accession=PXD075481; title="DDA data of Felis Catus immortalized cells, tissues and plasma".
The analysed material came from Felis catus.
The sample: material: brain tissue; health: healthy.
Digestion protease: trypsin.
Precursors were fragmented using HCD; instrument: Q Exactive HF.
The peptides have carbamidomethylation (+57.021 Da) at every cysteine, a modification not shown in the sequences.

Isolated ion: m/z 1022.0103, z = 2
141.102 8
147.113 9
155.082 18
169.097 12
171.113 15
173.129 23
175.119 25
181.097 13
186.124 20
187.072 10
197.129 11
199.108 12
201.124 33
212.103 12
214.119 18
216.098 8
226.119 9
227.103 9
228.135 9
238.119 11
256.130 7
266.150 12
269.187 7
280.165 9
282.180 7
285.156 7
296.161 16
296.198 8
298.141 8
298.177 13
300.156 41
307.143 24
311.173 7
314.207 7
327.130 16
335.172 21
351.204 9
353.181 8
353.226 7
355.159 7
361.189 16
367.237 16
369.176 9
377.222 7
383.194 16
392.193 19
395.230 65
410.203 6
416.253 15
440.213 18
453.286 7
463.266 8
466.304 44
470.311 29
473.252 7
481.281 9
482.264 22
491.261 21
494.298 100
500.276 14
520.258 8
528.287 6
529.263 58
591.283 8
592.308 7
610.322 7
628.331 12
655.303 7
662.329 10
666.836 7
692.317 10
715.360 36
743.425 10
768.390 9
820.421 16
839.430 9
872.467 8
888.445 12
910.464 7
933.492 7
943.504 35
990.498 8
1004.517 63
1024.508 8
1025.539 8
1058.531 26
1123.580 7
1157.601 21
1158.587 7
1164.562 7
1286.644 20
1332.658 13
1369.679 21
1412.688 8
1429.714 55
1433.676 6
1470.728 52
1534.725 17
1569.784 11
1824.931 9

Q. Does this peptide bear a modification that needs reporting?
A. Yes. Reportable: oxidation on M8.

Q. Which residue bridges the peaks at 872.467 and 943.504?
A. The residue mass of alanine (A) is 71.037, which matches the gap of 71.037.

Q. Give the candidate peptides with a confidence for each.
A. GPGPTVTM[+15.9949]EVDAECLPVVR
Confidence: secure
Not ruled out: none found

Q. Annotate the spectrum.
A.
* 155.08 = b2
* 175.12 = y1
* 212.10 = b3
* 392.19 = b5-H2O
* 410.20 = b5
* 453.29 = y4-NH3
* 470.31 = y4
* 491.26 = b6-H2O
* 592.31 = b7-H2O
* 610.32 = b7
* 743.43 = y6
* 872.47 = y7
* 943.50 = y8
* 1058.53 = y9
* 1157.60 = y10
* 1286.64 = y11
* 1369.68 = y12-CH4SO
* 1433.68 = y12
* 1470.73 = y13-CH4SO
* 1534.73 = y13

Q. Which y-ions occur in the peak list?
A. y1, y4, y6, y7, y8, y9, y10, y11, y12 and y13.

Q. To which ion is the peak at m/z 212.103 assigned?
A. The signal at m/z 212.103 is annotated b3: the first 3 residues (GPG), charge 1+.

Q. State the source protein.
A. Galectin-3-binding protein (LGALS3BP, A0ABI7Y9R3), residues 190 to 208.